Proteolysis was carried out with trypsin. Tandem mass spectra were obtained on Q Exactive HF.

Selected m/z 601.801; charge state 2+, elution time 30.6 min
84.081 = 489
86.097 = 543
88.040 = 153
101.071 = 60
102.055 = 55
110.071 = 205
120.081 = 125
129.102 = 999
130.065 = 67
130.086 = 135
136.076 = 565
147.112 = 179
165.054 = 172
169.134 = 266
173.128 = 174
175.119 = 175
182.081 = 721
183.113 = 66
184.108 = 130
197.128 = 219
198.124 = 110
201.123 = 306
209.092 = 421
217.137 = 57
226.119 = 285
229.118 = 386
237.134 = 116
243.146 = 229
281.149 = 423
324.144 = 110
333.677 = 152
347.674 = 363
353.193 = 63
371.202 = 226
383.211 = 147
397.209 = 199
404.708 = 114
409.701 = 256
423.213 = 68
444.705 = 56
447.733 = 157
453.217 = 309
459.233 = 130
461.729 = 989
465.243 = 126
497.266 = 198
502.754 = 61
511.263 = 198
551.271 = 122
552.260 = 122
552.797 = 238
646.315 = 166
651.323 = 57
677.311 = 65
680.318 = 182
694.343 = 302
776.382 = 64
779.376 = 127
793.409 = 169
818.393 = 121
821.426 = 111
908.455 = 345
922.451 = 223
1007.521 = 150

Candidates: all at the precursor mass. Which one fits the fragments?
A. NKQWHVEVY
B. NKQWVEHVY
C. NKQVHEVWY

A (NKQWHVEVY). Counting the matched b and y ions gives 12 for A, 8 for B and 4 for C.

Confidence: 0.99
Ions assigned: {"K-NH3 immonium": 84.081, "Q immonium": 101.071, "E immonium": 102.055, "H immonium": 110.071, "Y immonium": 136.076, "y(1)": 182.081, "internal VE-CO": 201.123, "b(2)-NH3": 226.119, "internal VE": 229.118, "internal HV": 237.134, "b(2)": 243.146, "y(2)": 281.149, "internal WH": 324.144, "b(5)^2": 347.674, "b(3)-H2O": 353.193, "b(3)": 371.202, "b(6)^2": 397.209, "internal WHV": 423.213, "b(7)-NH3^2": 453.217, "b(7)^2": 461.729, "internal HVEV": 465.243, "b(8)-NH3^2": 502.754, "b(8)^2": 511.263, "internal QWHV": 551.271, "y(5)": 646.315, "b(5)-NH3": 677.311, "b(5)": 694.343, "b(6)-NH3": 776.382, "b(6)": 793.409, "b(7)": 922.451}